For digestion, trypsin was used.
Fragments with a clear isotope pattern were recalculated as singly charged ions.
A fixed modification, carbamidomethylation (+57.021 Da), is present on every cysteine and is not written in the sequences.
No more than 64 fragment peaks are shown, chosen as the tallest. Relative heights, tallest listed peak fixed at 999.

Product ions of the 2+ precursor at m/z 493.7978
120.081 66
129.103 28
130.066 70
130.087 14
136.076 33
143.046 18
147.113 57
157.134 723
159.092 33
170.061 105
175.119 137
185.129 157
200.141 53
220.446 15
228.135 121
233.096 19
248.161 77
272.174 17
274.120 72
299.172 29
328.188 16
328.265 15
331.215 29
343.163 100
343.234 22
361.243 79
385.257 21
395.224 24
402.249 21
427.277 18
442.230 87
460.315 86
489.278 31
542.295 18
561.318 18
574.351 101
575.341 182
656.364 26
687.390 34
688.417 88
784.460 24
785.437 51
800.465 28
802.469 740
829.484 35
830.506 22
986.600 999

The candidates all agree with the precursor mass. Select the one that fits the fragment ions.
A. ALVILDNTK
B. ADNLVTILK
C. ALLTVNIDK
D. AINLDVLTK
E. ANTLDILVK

AINLDVLTK, choice D. Counting the matched b and y ions gives 4 for A, 1 for B, 3 for C, 8 for D and 1 for E.

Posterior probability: 99%
Ion assignments: y1-H2O (129.103), y1-NH3 (130.087), y1 (147.113), a2 (157.134), b2 (185.129), internal IN-CO (200.141), internal IN (228.135), y2 (248.161), b3 (299.172), internal LDV (328.188), internal NLD (343.163), y3-H2O (343.234), y3 (361.243), internal NLDV (442.230), y4 (460.315), y5 (575.341), y7-H2O (784.460), y7-NH3 (785.437), y7 (802.469)